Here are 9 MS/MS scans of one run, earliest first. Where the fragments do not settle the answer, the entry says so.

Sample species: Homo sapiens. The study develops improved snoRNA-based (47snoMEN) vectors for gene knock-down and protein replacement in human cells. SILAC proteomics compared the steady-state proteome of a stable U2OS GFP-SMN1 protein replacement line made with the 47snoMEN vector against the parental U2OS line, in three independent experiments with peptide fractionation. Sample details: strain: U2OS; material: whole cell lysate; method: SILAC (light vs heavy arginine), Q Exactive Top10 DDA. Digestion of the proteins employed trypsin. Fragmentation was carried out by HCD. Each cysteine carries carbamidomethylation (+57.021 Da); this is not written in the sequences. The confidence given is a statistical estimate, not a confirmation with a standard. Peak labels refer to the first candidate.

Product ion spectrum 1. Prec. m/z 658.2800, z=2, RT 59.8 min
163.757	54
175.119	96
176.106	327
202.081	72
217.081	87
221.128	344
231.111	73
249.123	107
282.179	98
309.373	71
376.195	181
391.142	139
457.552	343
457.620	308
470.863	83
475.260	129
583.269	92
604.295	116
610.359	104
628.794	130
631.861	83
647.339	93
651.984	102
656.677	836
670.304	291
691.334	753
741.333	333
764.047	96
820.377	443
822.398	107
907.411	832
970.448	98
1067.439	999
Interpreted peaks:
- 175.119: y1 +R
- 376.195: y3 +NS
- 475.260: y4 +V
- 604.295: y5 +Q(deam)
- 691.334: y6 +S
- 820.377: y7 +E
- 907.411: y8 +S
- 1067.439: y9 +C
- 249.123: b2 +FT
- 231.111: b2-H2O
- 391.142: b3-H2O
- 221.128: a2
- 202.081: internal-NS
- 217.081: internal-SE
Match: FTCSESQ(deam)VNSR
Assignment confidence: near certain
PTMs: deamidation on Q7
Calculated monoisotopic mass: 1314.5510 Da
Precursor mass error: -4.2 ppm
From protein: Cation-independent mannose-6-phosphate receptor (IGF2R, P11717)
Location: 1474-1484
Order taken from the database: F1-T2, N9-S10

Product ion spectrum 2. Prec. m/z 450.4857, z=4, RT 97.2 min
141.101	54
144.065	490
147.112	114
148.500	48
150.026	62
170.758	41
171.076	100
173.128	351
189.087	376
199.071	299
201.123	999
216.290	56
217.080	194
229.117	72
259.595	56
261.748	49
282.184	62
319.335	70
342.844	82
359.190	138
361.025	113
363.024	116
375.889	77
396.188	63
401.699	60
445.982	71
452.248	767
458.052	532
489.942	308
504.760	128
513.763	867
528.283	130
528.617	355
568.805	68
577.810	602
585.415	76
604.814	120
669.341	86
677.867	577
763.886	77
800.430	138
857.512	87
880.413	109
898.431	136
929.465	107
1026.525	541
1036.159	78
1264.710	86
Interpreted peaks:
- 147.112: y1 +K
- 359.190: y3 +PD
- 800.430: y7
- 929.465: y8 +E
- 1026.525: y9 +P
- 513.763: y9^2+
- 342.844: y9^3+
- 577.810: y10^2+ +K
- 677.867: y12^2+ +SI
- 452.248: y12^3+
- 489.942: y13^3+ +I
- 528.283: y14^3+ +D
- 217.080: b2 +DT
- 504.760: y9-H2O^2+
- 568.805: y10-H2O^2+
- 199.071: b2-H2O
- 189.087: a2
- 445.982: parent-H2O^4+
- 173.128: internal-IS-CO
- 201.123: internal-IS
- 229.117: internal-DI
Match: DTDISIKPEGVREPDK
Assignment confidence: near certain
PTMs: none
Calculated monoisotopic mass: 1797.9109 Da
Precursor mass error: +1.6 ppm
From protein: Reticulon-1 (RTN1, Q16799)
Location: 226-241
Order taken from the database: D1-T2, S5-I6, G10-E13, P14-D15

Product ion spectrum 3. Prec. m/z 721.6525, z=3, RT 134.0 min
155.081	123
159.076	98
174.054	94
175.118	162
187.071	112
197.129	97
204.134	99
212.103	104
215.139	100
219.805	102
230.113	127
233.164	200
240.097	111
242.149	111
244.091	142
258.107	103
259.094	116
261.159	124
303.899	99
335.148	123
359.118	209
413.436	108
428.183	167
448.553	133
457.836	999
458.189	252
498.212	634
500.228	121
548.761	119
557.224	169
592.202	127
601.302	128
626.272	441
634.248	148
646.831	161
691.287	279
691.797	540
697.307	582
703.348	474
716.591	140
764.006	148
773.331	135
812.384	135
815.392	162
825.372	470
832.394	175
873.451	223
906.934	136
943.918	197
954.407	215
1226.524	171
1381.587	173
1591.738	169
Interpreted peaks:
- 175.118: y1 +R
- 335.148: y2 +C
- 498.212: y3 +Y
- 626.272: y4 +Q
- 697.307: y5 +A
- 825.372: y6 +Q
- 954.407: y7 +E
- 1381.587: y12
- 691.287: y12^2+
- 261.159: b2 +FI
- 634.248: y11-NH3^2+
- 601.302: b5-H2O
- 233.164: a2
- 244.091: internal-GGE
- 458.189: internal-EEQA
Match: FIQQ(deam)TYPSGGEEQAQYCR
Assignment confidence: toss-up
Other candidates: FIQ(deam)QTYPSGGEEQAQYCR, toss-up
From protein: Programmed cell death 6-interacting protein (PDCD6IP, Q8WUM4)
Location: 24-41

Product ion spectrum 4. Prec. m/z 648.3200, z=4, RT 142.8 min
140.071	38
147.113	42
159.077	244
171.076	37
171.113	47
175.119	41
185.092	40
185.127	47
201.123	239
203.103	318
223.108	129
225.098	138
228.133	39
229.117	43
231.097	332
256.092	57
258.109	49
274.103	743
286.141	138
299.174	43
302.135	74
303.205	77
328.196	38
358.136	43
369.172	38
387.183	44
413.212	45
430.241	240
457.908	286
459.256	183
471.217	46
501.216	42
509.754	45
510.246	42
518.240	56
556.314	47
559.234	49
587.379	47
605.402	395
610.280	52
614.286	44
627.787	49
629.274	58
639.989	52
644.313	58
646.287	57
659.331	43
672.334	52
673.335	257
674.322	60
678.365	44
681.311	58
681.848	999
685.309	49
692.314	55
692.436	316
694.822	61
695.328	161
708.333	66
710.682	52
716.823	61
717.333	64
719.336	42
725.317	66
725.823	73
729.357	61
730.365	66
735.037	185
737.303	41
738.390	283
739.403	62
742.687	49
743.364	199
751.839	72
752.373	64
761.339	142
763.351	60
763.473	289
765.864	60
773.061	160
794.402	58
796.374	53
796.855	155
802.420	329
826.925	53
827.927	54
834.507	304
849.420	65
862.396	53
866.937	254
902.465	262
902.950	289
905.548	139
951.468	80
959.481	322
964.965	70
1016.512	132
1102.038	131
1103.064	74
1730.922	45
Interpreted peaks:
- 175.119: y1 +R
- 430.241: y4 +PGT
- 681.848: y12^2+
- 738.390: y13^2+ +L
- 802.420: y14^2+ +Q
- 866.937: y15^2+ +E
- 902.465: y16^2+ +A
- 959.481: y17^2+ +N
- 639.989: y17^3+
- 1102.038: y20^2+ +GDI
- 735.037: y20^3+
- 159.077: b2 +TG
- 274.103: b3 +D
- 387.183: b4 +L
- 559.234: b6 +GD
- 413.212: y4-NH3
- 256.092: b3-H2O
- 286.141: internal-GDL
- 299.174: internal-INA
Match: TGDLGDINAEQLPGREHLNEPGTR at M+1
Assignment confidence: very likely
Other candidates: TGDLGDIN(deam)AEQLPGREHLNEPGTR, long shot
PTMs: none
Calculated monoisotopic mass: 2588.2579 Da
From protein: Phospholipase A-2-activating protein (PLAA, Q9Y263)
Location: 326-349
Order taken from the database: T1-G2, G5-D6, P13-E20, P21-T23

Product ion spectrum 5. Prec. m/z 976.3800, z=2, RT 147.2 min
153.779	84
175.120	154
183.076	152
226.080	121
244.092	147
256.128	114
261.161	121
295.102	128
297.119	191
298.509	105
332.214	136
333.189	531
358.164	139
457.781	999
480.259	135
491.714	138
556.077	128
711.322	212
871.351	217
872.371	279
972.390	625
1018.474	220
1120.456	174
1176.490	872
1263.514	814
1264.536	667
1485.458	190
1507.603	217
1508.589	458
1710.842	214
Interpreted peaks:
- 175.120: y1 +R
- 333.189: y3 +SA
- 480.259: y4 +F
- 711.322: y6 +CA
- 871.351: y7 +C
- 972.390: y8 +T
- 1176.490: y10 +GF
- 1263.514: y11 +S
- 1507.603: y13 +DE
- 183.076: b2-H2O
- 297.119: b3-H2O
- 226.080: internal-NE-H2O
- 244.092: internal-NE
Match: EANEDESGFTCCAFSAR at M+1
Assignment confidence: very likely
PTMs: only the fixed ones
Calculated monoisotopic mass: 1949.7520 Da
From protein: DDB1- and CUL4-associated factor 1 (DCAF1, Q9Y4B6)
Location: 1088-1104
Order taken from the database: E1-E4, D5-E6, G8-F9, C12-A13, S15-A16

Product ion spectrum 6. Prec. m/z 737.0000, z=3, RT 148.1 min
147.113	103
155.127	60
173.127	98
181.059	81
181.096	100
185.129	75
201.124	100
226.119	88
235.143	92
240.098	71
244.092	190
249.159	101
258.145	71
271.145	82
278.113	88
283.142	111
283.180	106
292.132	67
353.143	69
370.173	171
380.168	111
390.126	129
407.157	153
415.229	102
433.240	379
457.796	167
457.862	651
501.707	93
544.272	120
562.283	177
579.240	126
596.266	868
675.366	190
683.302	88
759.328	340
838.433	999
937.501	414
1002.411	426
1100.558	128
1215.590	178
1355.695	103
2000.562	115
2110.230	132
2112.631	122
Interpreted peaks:
- 147.113: y1 +K
- 433.240: y4 +GTQ
- 562.283: y5 +E
- 675.366: y6 +L
- 838.433: y7 +Y
- 937.501: y8 +V
- 1100.558: y9 +Y
- 1215.590: y10 +D
- 258.145: y2-NH3
- 415.229: y4-H2O
- 544.272: y5-H2O
- 407.157: internal-YQD
Match: (carb)-M(ox)QASPEYQDYVYLEGTQK
Assignment confidence: very likely
PTMs: carbamylation on the N-terminus and oxidation on M1
Calculated monoisotopic mass: 2207.9681 Da
Precursor mass error: +4.5 ppm
From protein: Rho GTPase-activating protein 35 (ARHGAP35, Q9NRY4)
Location: 299-316
Order taken from the database: M1-Q8, G15-Q17

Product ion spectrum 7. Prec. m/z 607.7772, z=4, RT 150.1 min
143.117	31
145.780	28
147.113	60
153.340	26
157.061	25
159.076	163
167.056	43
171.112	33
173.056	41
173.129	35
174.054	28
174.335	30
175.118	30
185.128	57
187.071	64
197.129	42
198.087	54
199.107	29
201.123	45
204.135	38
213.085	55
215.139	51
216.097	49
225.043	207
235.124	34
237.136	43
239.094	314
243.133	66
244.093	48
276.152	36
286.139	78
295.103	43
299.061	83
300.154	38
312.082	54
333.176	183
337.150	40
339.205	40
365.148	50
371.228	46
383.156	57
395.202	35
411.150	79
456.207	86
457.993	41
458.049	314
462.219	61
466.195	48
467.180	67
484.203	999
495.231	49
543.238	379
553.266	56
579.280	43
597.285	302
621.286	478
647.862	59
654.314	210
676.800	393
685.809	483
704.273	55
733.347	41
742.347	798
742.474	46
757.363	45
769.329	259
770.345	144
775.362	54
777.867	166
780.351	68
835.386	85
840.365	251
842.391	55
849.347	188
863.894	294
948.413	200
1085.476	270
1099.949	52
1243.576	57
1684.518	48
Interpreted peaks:
- 147.113: y1 +K
- 276.152: y2 +E
- 333.176: y3 +G
- 462.219: y4 +E
- 849.347: y7 +EEE
- 948.413: y8 +V
- 1085.476: y9 +H
- 543.238: y9^2+
- 621.286: y11^2+ +GV
- 685.809: y12^2+ +E
- 742.347: y13^2+ +L
- 495.231: y13^3+
- 777.867: y14^2+ +A
- 466.195: y8-NH3^2+
- 676.800: y12-H2O^2+
- 733.347: y13-H2O^2+
- 286.139: internal-EGV
- 300.154: internal-LEG
Match: (carb)-M(ox)ENGVLGNALEGVHVEEEEGEK
Assignment confidence: near certain
PTMs: carbamylation on the N-terminus and oxidation on M1
Calculated monoisotopic mass: 2427.0860 Da
Precursor mass error: -2.6 ppm
From protein: Nuclear autoantigenic sperm protein (NASP, P49321)
Location: 101-122
Order taken from the database: M1-N8, G12-V13

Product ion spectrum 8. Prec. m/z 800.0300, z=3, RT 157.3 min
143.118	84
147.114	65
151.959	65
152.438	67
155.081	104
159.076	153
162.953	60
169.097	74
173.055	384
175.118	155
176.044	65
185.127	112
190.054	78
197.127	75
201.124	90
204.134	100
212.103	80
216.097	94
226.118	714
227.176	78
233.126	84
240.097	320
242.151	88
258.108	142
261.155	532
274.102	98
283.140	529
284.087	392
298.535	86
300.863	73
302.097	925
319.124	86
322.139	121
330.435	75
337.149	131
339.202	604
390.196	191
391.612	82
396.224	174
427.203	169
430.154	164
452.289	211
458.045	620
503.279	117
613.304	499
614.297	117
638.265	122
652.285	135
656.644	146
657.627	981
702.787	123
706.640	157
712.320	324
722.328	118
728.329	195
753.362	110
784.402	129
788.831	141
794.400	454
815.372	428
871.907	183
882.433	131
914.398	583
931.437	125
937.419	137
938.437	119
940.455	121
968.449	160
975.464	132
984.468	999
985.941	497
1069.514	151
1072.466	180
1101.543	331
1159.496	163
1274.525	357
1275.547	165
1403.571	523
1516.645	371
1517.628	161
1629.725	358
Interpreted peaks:
- 175.118: y1 +R
- 427.203: y3 +HD
- 613.304: y5 +SV
- 728.329: y6 +D
- 914.398: y8 +GE
- 1072.466: y10 +SA
- 1159.496: y11 +S
- 1274.525: y12 +D
- 1403.571: y13 +E
- 1516.645: y14 +L
- 1629.725: y15 +L
- 815.372: y15^2+
- 871.907: y16^2+ +I
- 984.468: y18^2+ +PQ
- 173.055: b2 +DG
- 302.097: b3 +E
- 430.154: b4 +Q
- 975.464: y18-H2O^2+
- 284.087: b3-H2O
- 274.102: a3
- 216.097: internal-SAG
- 240.097: internal-AGE-H2O
- 258.108: internal-AGE
- 339.202: internal-PQI
- 452.289: internal-PQIL
Match: DGEQPQILLEDSSAGEDSVHDR at M+1
Assignment confidence: very likely
PTMs: none
Calculated monoisotopic mass: 2396.0728 Da
From protein: Ubiquitin carboxyl-terminal hydrolase 47 (USP47, Q96K76)
Location: 131-152
Order taken from the database: D1-G2, P5-Q6, S13-A14, G15-E16, S18-V19, H20-D21

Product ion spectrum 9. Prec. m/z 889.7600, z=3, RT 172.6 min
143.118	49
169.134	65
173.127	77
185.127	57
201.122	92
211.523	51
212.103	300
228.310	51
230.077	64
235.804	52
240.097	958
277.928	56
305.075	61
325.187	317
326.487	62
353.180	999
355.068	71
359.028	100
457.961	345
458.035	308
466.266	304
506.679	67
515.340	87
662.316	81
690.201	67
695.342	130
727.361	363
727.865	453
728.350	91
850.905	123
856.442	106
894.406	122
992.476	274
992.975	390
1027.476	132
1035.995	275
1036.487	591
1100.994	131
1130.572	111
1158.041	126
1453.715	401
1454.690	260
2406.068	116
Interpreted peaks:
- 695.342: y6
- 1130.572: y10
- 1453.715: y13 +PPE
- 727.361: y13^2+
- 850.905: y15^2+ +SC
- 894.406: y16^2+ +S
- 992.476: y18^2+ +PV
- 1035.995: y19^2+ +S
- 1027.476: y19-NH3^2+
- 727.865: y13^2+ iso1
- 992.975: y18^2+ iso1
Match: (ac)-QAILESPVSSCPPELANHPDAQHK
Assignment confidence: very likely
PTMs: acetylation on the N-terminus
Calculated monoisotopic mass: 2666.2759 Da
Precursor mass error: -6.6 ppm
From protein: Probable ATP-dependent RNA helicase DDX23 (DDX23, Q9BUQ8)
Location: 781-804
Order taken from the database: Q1-E5, P7-V8, S10-C11, P12-E14, L15-H18, P19-K24